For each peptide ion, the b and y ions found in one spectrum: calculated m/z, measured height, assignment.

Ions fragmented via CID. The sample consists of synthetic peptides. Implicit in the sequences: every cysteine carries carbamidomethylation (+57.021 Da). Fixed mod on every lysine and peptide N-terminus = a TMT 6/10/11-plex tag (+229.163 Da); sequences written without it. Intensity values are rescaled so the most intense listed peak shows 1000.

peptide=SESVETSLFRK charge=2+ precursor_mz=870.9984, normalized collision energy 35
(879.561, 68) y5, (862.436, 1000) b6, (792.529, 307) y4
(761.388, 292) b5, (712.901, 37) y10++, (683.364, 172) b10++
(679.445, 61) y3, (648.380, 292) y9++, (632.345, 144) b4
(604.864, 83) y8++, (555.329, 18) y7++, (533.277, 153) b3
(532.377, 52) y2, (490.808, 68) y6++, (446.245, 163) b2
(440.284, 6) y5++, (376.276, 233) y1, (317.202, 52) b1

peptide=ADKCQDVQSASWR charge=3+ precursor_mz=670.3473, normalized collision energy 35
(1236.543, 10) y10, (1076.512, 10) y9, (948.453, 30) y8
(917.962, 100) b12++, (854.917, 70) y12++, (833.426, 350) y7
(824.922, 100) b11++, (797.404, 190) y11++, (781.406, 80) b10++
(745.887, 50) b9++, (734.358, 60) y6, (702.371, 90) b8++
(638.342, 140) b7++, (618.775, 10) y10++, (606.299, 70) y5
(588.808, 1000) b6++, (538.760, 10) y9++, (531.294, 70) b5++
(519.267, 20) y4, (467.265, 30) b4++, (448.230, 20) y3
(417.217, 20) y7++, (416.234, 180) b2, (387.250, 40) b3++
(361.198, 10) y2, (301.207, 20) b1

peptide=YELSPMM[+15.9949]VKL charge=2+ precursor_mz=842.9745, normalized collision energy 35
(1163.673, 333) y8, (1050.589, 333) y7, (963.557, 500) y6
(777.427, 500) b9++, (722.392, 1000) b4, (635.360, 667) b3
(522.276, 833) b2, (489.360, 167) y2, (393.234, 167) b1

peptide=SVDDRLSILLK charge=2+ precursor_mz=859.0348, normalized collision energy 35
(1400.867, 20) y10, (1341.794, 220) b10, (1301.799, 40) y9
(1228.710, 90) b9, (1186.772, 410) y8, (1115.626, 70) b8
(1071.745, 440) y7, (1002.542, 40) b7, (915.644, 160) y6
(802.560, 170) y5, (715.528, 70) y4, (700.937, 30) y10++
(671.401, 90) b10++, (651.403, 50) y9++, (646.325, 440) b4
(614.859, 200) b9++, (602.444, 160) y3, (593.890, 1000) y8++
(558.317, 20) b8++, (536.376, 730) y7++, (531.298, 350) b3
(501.775, 80) b7++, (489.360, 160) y2, (416.271, 30) b2
(376.276, 280) y1, (317.202, 30) b1

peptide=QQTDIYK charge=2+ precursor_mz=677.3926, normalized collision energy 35
(996.556, 300) y6, (978.509, 240) b6, (868.498, 270) y5
(815.446, 230) b5, (767.450, 170) y4, (702.362, 1000) b4
(652.423, 970) y3, (587.335, 110) b3, (539.339, 350) y2
(498.782, 20) y6++, (486.287, 190) b2, (376.276, 270) y1
(358.229, 260) b1

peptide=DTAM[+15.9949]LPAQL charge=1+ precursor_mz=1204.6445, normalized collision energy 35
(1073.550, 730) b8, (945.491, 180) b7, (874.454, 40) b6
(860.455, 20) y8, (777.401, 1000) b5, (759.407, 50) y7
(688.370, 20) y6, (664.317, 420) b4, (541.334, 20) y5
(517.282, 190) b3, (446.245, 70) b2, (428.250, 50) y4
(345.197, 20) b1

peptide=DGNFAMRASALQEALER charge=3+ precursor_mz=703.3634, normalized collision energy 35
(1363.699, 20) b11, (1250.615, 50) b10, (1087.574, 210) y10
(1016.537, 180) y9, (967.486, 420) b16++, (929.505, 100) y8
(902.964, 410) b15++, (882.446, 810) y16++, (865.408, 170) b6
(858.468, 200) y7, (853.936, 60) y15++, (846.422, 720) b14++
(810.904, 910) b13++, (796.914, 290) y14++, (746.382, 230) b12++
(745.384, 150) y6, (734.367, 300) b5, (723.380, 30) y13++
(687.862, 280) y12++, (682.353, 1000) b11++, (663.330, 240) b4
(625.811, 150) b10++, (622.341, 60) y11++, (617.325, 170) y5
(590.293, 410) b9++, (546.777, 40) b8++, (544.291, 80) y10++
(516.262, 130) b3, (511.258, 180) b7++, (508.772, 20) y9++
(488.283, 280) y4, (465.256, 10) y8++, (429.738, 10) y7++
(417.246, 50) y3, (402.219, 20) b2, (373.196, 10) y6++
(345.197, 510) b1, (304.162, 20) y2

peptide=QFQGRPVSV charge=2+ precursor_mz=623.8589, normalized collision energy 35
(889.489, 684) y8, (846.478, 211) b5, (742.421, 211) y7
(690.377, 158) b4, (633.356, 368) b3, (614.362, 368) y6
(565.319, 474) b8++, (557.341, 105) y5, (521.803, 263) b7++
(505.297, 316) b2, (472.269, 53) b6++, (423.743, 1000) b5++
(401.239, 211) y4, (358.229, 474) b1

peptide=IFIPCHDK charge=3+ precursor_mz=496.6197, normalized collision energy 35
(885.445, 50) y5, (860.490, 300) b5, (788.392, 80) y4
(628.362, 410) y3, (603.407, 1000) b3, (573.302, 30) y7++
(556.792, 190) b7++, (499.768, 50) y6++, (490.323, 110) b2
(443.226, 800) y5++, (394.700, 70) y4++, (376.276, 630) y1
(343.254, 80) b1, (314.684, 570) y3++

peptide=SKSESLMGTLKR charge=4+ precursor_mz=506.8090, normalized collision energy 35
(690.384, 250) b9++, (675.884, 500) y10++, (639.860, 1000) b8++
(632.368, 500) y9++, (532.377, 500) y2, (450.925, 500) y10+++
(175.119, 250) y1